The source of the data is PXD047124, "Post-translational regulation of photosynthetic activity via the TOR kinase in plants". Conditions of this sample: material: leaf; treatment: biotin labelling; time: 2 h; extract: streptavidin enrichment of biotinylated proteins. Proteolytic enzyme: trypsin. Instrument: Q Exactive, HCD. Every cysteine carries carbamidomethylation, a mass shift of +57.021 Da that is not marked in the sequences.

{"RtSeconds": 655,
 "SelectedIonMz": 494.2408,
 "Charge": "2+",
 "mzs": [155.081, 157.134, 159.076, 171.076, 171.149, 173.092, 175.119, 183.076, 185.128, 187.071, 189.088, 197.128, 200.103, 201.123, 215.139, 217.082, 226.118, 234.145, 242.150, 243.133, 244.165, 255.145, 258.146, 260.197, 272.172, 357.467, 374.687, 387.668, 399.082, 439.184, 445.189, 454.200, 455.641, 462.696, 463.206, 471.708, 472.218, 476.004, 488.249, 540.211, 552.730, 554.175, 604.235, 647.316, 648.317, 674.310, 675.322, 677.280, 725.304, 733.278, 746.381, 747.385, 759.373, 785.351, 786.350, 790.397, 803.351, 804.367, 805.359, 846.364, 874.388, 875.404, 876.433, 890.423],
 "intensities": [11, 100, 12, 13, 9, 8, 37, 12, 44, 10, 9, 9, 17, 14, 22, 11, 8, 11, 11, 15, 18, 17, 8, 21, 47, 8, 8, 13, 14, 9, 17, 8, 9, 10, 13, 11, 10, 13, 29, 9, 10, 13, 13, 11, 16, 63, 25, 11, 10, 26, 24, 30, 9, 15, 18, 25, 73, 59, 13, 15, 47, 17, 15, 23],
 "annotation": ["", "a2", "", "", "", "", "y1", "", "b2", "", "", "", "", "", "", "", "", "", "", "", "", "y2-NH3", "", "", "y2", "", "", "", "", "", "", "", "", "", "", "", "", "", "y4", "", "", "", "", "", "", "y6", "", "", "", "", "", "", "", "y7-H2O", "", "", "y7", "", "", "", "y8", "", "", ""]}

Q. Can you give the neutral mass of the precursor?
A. 986.467 Da, from (m/z − 1.00728) × 2.

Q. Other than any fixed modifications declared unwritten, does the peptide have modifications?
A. No, nothing to report.

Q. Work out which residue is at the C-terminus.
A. Arginine, written R.

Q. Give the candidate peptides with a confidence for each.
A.
- LAEGESEPR - near certain, 99%

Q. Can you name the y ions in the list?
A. y1, y2, y4, y6, y7 and y8.